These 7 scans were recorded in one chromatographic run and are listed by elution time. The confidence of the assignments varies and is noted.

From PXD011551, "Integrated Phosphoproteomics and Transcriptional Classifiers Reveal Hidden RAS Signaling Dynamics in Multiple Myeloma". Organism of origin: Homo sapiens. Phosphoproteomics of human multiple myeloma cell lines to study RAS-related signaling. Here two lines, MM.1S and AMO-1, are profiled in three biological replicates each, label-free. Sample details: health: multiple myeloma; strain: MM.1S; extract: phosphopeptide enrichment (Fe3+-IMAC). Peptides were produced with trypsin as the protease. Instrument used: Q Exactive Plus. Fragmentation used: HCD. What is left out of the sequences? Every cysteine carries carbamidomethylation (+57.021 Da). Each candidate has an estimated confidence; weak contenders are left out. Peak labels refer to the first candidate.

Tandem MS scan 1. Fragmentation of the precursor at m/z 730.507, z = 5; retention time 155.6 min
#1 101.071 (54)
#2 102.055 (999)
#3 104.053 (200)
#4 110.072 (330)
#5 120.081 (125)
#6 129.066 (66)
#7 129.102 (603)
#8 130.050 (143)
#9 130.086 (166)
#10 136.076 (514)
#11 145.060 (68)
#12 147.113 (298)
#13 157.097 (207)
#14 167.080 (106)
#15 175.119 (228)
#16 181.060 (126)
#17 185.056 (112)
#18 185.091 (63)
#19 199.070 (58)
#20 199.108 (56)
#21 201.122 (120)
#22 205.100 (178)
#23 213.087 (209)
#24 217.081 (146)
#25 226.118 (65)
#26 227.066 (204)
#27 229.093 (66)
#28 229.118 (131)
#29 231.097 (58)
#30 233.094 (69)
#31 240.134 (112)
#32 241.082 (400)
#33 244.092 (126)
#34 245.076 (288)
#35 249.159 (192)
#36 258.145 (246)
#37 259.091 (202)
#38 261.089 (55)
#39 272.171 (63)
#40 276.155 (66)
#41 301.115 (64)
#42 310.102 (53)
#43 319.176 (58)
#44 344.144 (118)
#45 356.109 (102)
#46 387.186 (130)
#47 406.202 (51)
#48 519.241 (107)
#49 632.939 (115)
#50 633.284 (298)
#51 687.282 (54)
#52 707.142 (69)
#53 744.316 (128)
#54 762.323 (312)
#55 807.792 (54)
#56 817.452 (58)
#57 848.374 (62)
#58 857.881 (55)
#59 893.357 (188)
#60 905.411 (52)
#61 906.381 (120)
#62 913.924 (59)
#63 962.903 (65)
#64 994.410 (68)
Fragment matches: imm(Q) at 101.07 | imm(E) at 102.06 | imm(M) at 104.05 | imm(H) at 110.07 | y1-H2O at 129.10 | y1-NH3 at 130.09 | imm(Y) at 136.08 | b2 at 145.06 | y1 at 147.11 | y2-H2O at 258.15 | y2 at 276.16 | b4-H3PO4 at 301.12 | int(VED) at 344.14 | y3-H2O at 387.19 | y4 at 519.24 | y5 at 633.28 | y6-H2O at 744.32 | y6 at 762.32 | y7 at 893.36 | b16++ at 906.38 | b17-H3PO4++ at 913.92 | b17++ at 962.90 | y8 at 994.41
Top candidate: SGSS[+79.9663]PKWTHDKYQGDGIVEDEEETMENNEEK (confidence 65%) / SGS[+79.9663]SPKWTHDKYQGDGIVEDEEETMENNEEK (confidence 15%) / something else (confidence 20%)
The peaks do not settle the modification site.
Protein match: Bcl-2-associated transcription factor 1 (BCLAF1, Q9NYF8)

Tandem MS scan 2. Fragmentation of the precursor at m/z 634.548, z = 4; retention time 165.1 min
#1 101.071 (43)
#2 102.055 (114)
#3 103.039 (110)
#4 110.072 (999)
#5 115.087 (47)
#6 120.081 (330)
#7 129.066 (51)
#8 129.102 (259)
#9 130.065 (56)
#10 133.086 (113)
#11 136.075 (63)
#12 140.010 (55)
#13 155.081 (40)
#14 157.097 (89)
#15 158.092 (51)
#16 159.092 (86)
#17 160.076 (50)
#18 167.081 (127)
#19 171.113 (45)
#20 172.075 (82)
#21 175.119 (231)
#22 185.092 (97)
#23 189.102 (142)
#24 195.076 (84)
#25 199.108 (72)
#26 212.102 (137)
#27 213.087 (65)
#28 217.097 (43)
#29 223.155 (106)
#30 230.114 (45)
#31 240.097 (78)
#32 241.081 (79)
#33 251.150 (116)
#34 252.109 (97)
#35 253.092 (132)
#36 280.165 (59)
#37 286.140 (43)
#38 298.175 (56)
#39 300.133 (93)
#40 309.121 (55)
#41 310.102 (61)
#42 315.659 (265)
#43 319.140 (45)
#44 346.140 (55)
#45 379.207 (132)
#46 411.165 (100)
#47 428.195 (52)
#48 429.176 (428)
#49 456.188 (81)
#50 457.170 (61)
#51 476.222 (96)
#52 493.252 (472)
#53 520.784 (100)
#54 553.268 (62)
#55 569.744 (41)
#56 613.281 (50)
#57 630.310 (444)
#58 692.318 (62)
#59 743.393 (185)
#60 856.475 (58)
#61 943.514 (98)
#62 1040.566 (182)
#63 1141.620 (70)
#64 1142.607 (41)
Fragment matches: a1 at 101.07 | imm(E) at 102.06 | imm(H) at 110.07 | imm(F) at 120.08 | int(PS-CO) at 157.10 | y1-NH3 at 158.09 | int(PS-H2O) at 167.08 | int(TP-CO) at 171.11 | y1 at 175.12 | int(PS) at 185.09 | int(TP) at 199.11 | int(HI-CO) at 223.16 | a2 at 230.11 | b2-H2O at 240.10 | b2-NH3 at 241.08 | int(HI) at 251.15 | int(HN) at 252.11 | int(DH) at 253.09 | int(PSL-H2O) at 280.17 | int(TPS) at 286.14 | int(PSL) at 298.18 | y5++ at 315.66 | int(NGF) at 319.14 | y3 at 379.21 | y4-NH3 at 476.22 | y4 at 493.25 | y9++ at 520.78 | y5-NH3 at 613.28 | y5 at 630.31 | y6 at 743.39 | y7 at 856.48 | y8 at 943.51 | y9 at 1040.57 | y10 at 1141.62
Top candidate: QES[+79.9663]FEAEKDHITPSLLHNGFR (confidence 55%) / QESFEAEKDHIT[+79.9663]PSLLHNGFR (confidence 35%)
The peaks do not settle the modification site.
Protein match: Zinc finger protein 592 (ZNF592, Q92610)

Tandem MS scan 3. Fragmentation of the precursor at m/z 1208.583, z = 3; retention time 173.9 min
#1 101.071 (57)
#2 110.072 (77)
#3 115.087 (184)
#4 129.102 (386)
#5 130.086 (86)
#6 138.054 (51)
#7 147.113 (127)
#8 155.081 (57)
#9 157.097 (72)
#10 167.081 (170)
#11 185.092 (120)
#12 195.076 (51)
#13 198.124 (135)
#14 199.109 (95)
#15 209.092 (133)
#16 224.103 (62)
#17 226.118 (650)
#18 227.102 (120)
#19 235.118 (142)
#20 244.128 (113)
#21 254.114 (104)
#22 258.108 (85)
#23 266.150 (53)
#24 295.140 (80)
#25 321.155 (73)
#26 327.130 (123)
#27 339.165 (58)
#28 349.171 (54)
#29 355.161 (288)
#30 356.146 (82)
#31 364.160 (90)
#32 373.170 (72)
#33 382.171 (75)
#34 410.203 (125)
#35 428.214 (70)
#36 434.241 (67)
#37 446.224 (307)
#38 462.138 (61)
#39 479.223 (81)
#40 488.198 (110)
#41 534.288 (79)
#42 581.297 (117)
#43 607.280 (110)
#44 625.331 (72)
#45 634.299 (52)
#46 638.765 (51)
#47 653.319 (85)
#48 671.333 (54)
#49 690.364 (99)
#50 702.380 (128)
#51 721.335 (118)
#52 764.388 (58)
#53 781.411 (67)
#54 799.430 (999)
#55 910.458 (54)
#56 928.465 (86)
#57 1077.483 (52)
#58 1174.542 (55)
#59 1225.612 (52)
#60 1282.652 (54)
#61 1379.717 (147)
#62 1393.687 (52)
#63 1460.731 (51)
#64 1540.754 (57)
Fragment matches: a2 at 101.07 | y1-H2O at 129.10 | y1-NH3 at 130.09 | y1 at 147.11 | int(PAG) at 226.12 | int(SGV) at 244.13 | int(ADA) at 258.11 | int(PPA) at 266.15 | b4-H3PO4 at 295.14 | int(PGPS) at 339.17 | b5-H3PO4 at 382.17 | int(PSPQ) at 410.20 | b5-H2O at 462.14 | b6-H3PO4 at 479.22 | y6 at 534.29 | int(PSGELP) at 581.30 | b7-H3PO4 at 607.28 | y15++ at 690.36 | y8 at 702.38 | b14++ at 721.34 | y9-H2O at 781.41 | y9 at 799.43 | y10-H2O at 910.46 | y10 at 928.47 | y14 at 1282.65 | y15 at 1379.72
Top candidate: AGS[+79.9663]PSPQPSGELPRKDGADAVFPGPSLEPPAGSSGVK (confidence 50%) / AGSPS[+79.9663]PQPSGELPRKDGADAVFPGPSLEPPAGSSGVK (confidence 40%)
The peaks do not settle the modification site.
Protein match: Rho GTPase-activating protein 45 (ARHGAP45, Q92619)

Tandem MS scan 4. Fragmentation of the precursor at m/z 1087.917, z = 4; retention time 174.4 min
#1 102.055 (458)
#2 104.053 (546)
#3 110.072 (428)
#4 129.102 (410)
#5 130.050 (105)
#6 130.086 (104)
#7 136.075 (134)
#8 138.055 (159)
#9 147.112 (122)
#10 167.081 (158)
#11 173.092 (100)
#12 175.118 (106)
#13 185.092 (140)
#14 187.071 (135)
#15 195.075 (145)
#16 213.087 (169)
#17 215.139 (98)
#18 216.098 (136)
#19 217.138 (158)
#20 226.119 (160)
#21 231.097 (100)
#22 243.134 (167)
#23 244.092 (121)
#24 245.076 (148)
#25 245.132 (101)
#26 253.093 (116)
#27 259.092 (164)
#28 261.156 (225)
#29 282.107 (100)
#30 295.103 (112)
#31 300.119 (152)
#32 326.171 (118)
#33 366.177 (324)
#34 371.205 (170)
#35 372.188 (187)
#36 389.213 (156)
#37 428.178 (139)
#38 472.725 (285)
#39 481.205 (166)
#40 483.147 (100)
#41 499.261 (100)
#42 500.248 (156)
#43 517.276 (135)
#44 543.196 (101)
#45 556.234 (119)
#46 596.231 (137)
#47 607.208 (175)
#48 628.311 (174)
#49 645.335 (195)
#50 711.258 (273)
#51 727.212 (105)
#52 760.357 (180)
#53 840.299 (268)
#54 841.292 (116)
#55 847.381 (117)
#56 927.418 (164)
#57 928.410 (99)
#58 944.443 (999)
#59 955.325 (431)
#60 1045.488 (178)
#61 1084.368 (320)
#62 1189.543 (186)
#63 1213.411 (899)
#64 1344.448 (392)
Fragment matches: imm(E) at 102.06 | imm(M) at 104.05 | imm(H) at 110.07 | y1-H2O at 129.10 | y1-NH3 at 130.09 | y1 at 147.11 | int(PS-H2O) at 167.08 | int(TA) at 173.09 | int(PS) at 185.09 | int(AD) at 187.07 | int(ET-H2O) at 213.09 | int(LE-CO) at 215.14 | int(NT) at 216.10 | int(ML-CO) at 217.14 | int(ET) at 231.10 | int(LE) at 243.13 | int(DQ) at 244.09 | int(DE) at 245.08 | int(ML) at 245.13 | int(HD) at 253.09 | int(EE) at 259.09 | y2 at 261.16 | int(PSD-H2O) at 282.11 | int(PSD) at 300.12 | b3 at 366.18 | y3-H2O at 371.21 | y3-NH3 at 372.19 | y3 at 389.21 | int(PSDQ) at 428.18 | y8++ at 472.73 | b4 at 481.21 | int(HDDD) at 483.15 | y4-H2O at 499.26 | y4-NH3 at 500.25 | y4 at 517.28 | int(PSDQQ) at 556.23 | b5 at 596.23 | b10++ at 607.21 | y5 at 645.34 | b6 at 711.26 | y6 at 760.36 | b7 at 840.30 | y7 at 847.38 | y8-NH3 at 927.42 | y8 at 944.44 | b8 at 955.33 | y9 at 1045.49 | b9 at 1084.37 | y11 at 1189.54 | b10 at 1213.41 | b11 at 1344.45
Top candidate: DLHDDDEDEEMLETADGES[+79.9663]MNTEESNQGSTPSDQQQNK (confidence 30%) / DLHDDDEDEEMLET[+79.9663]ADGESMNTEESNQGSTPSDQQQNK (confidence 25%) / DLHDDDEDEEMLETADGESMNTEES[+79.9663]NQGSTPSDQQQNK (confidence 25%) / DLHDDDEDEEMLETADGESMNT[+79.9663]EESNQGSTPSDQQQNK (confidence 10%)
The peaks do not settle the modification site.

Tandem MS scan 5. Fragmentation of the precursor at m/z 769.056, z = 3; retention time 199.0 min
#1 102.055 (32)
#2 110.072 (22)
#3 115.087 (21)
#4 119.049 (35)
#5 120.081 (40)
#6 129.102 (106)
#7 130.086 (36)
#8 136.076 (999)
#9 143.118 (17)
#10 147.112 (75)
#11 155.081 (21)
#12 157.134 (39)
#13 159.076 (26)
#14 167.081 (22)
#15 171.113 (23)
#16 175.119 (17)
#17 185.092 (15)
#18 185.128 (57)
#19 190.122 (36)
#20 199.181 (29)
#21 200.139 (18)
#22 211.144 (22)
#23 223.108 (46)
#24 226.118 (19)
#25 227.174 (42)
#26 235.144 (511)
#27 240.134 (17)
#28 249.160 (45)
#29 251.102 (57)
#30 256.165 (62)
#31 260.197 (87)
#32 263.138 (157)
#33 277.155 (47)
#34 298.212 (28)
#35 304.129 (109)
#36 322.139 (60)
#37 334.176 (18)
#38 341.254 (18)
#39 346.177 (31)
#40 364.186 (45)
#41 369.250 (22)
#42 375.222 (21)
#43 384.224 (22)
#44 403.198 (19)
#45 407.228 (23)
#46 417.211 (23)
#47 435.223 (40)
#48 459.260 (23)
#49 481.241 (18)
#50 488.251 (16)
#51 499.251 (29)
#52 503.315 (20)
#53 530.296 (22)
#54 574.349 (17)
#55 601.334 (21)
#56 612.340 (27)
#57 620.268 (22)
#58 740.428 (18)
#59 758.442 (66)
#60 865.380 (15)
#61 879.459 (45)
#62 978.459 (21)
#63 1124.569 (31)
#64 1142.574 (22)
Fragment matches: y1-H2O at 129.10 | y1-NH3 at 130.09 | imm(Y) at 136.08 | int(VA-CO) at 143.12 | y1 at 147.11 | int(LA-CO) at 157.13 | int(AS) at 159.08 | int(PS-H2O) at 167.08 | int(VA) at 171.11 | int(PS) at 185.09 | int(LA) at 185.13 | int(LL-CO) at 199.18 | int(AK) at 200.14 | int(SY-CO) at 223.11 | int(LL) at 227.17 | a2 at 235.14 | int(YL-CO) at 249.16 | int(SY) at 251.10 | int(LAA) at 256.17 | y2 at 260.20 | b2 at 263.14 | int(YL) at 277.16 | int(LLA) at 298.21 | int(ASY-H2O) at 304.13 | int(ASY) at 322.14 | b3 at 334.18 | int(SYL-H2O) at 346.18 | int(SYL) at 364.19 | int(LLAA) at 369.25 | y3 at 375.22 | int(PSAK) at 384.22 | b4-H2O at 403.20 | int(ASYL) at 435.22 | int(PSAKD) at 499.25 | y4 at 503.32 | y5 at 574.35 | y7-H2O at 740.43 | y7 at 758.44 | y12-H3PO4 at 1142.57
Top candidate: YVASYLLAALGGNSS[+79.9663]PSAKDIK (confidence 75%) / YVASYLLAALGGNS[+79.9663]SPSAKDIK (confidence 10%) / something else (confidence 15%)
The peaks do not settle the modification site.
Protein match: Large ribosomal subunit protein P2 (RPLP2, P05387)

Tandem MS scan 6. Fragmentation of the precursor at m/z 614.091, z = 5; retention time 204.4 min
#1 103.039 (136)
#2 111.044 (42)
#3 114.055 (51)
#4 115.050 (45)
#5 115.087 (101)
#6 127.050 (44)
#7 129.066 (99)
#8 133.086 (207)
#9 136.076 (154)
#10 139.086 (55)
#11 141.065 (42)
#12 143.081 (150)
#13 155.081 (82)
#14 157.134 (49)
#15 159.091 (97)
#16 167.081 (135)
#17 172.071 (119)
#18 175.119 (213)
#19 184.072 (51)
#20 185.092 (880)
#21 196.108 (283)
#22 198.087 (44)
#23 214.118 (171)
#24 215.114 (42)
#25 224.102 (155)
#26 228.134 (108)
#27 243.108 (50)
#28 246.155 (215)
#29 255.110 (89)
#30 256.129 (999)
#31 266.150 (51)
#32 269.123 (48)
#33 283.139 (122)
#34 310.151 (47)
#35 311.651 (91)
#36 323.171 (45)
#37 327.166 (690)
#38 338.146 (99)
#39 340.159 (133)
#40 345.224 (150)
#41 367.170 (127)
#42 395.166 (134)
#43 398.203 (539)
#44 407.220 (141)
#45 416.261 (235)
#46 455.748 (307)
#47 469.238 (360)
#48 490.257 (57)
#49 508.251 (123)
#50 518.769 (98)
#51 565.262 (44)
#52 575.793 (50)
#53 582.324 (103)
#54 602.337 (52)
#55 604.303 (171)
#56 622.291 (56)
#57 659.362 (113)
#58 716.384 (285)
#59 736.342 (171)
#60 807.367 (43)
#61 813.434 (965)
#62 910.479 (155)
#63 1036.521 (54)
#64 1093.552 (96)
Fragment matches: b1 at 114.06 | int(GG) at 115.05 | int(AA-CO) at 115.09 | int(GA) at 129.07 | int(AA) at 143.08 | int(PG) at 155.08 | imm(W) at 159.09 | b2-H2O at 167.08 | int(GGG) at 172.07 | y1 at 175.12 | b2 at 185.09 | int(AAA) at 214.12 | a3 at 228.13 | int(AGGG) at 243.11 | y2 at 246.16 | b3 at 256.13 | int(PPA) at 266.15 | int(PAGG) at 283.14 | int(PPAG) at 323.17 | b4 at 327.17 | int(PAGGG) at 340.16 | y3 at 345.22 | b5 at 398.20 | y8++ at 407.22 | y4 at 416.26 | y9++ at 455.75 | b6 at 469.24 | y10-H3PO4++ at 490.26 | y11-H3PO4++ at 518.77 | y13-H3PO4++ at 575.79 | b7 at 582.32 | y5 at 602.34 | y14-H3PO4++ at 604.30 | y6 at 659.36 | y7 at 716.38 | y8 at 813.43 | y12-H3PO4 at 1093.55
Top candidate: [+42.0106]-AAAAAALSGAGTPPAGGGAGGGGAGGGGS[+79.9663]PPGGWAVAR (confidence 99%)
Modified residues: acetylation on the N-terminus and phosphorylation on S29
Protein match: Forkhead box protein K2 (FOXK2, Q01167)

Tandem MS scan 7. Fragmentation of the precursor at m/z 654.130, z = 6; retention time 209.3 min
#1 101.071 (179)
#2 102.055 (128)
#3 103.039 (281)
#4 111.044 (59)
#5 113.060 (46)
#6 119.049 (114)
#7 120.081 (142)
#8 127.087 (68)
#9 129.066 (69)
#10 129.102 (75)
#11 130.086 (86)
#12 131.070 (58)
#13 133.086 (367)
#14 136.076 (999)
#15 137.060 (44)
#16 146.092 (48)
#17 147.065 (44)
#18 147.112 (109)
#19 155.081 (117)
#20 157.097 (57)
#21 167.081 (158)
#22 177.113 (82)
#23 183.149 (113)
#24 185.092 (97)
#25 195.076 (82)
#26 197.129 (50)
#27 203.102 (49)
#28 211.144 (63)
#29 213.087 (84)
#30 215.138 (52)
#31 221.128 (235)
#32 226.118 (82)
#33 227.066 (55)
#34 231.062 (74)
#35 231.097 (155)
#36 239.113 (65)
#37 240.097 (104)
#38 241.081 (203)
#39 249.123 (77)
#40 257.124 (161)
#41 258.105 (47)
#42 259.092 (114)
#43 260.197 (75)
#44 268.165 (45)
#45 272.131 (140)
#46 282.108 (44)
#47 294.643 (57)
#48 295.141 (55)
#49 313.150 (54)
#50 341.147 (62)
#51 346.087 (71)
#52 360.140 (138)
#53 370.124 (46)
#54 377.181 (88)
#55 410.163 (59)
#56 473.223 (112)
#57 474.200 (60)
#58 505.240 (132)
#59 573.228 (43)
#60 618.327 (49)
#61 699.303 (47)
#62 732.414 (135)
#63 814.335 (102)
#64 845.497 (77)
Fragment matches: imm(Q) at 101.07 | imm(E) at 102.06 | imm(F) at 120.08 | y1-H2O at 129.10 | y1-NH3 at 130.09 | imm(Y) at 136.08 | y1 at 147.11 | a2 at 221.13 | int(AGP) at 226.12 | b2 at 249.12 | y2 at 260.20 | int(GPL) at 268.17 | int(SPQ-H2O) at 295.14 | int(SPQ) at 313.15 | int(PQD) at 341.15 | int(DDD) at 346.09 | int(TEE) at 360.14 | b3 at 377.18 | int(LTEE) at 473.22 | b4 at 505.24 | b5 at 618.33 | y6 at 732.41 | y7 at 845.50
Top candidate: TFQQIQEEEDDDYPGSY[+79.9663]SPQDPSAGPLLTEELIK (confidence 25%) / TFQQIQEEEDDDY[+79.9663]PGSYSPQDPSAGPLLTEELIK (confidence 20%) / TFQQIQEEEDDDYPGSYS[+79.9663]PQDPSAGPLLTEELIK (confidence 10%) / something else (confidence 45%)
The peaks do not settle the modification site.